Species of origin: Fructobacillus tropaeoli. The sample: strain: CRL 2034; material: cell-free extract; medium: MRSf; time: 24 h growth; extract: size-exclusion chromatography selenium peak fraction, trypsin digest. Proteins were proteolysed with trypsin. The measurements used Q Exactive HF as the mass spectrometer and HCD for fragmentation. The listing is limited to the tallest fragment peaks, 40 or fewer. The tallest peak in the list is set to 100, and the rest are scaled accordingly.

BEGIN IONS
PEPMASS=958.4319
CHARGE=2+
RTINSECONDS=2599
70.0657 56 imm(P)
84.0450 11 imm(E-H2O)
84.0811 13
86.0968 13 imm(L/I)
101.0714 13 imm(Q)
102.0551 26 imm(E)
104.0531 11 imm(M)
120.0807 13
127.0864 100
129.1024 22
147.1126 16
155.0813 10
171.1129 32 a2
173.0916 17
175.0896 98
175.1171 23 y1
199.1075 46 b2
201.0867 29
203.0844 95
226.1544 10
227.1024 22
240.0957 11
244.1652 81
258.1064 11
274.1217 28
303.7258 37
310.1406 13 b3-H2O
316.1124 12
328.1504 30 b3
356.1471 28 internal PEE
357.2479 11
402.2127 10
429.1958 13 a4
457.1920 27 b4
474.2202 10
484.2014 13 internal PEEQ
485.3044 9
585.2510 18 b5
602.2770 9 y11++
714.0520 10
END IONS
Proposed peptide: TPEEQQAASM(+15.99)ASMSLYR (60%) / TPEEQQAASMASM(+15.99)SLYR (30%)
Neutral mass: 1914.849 Da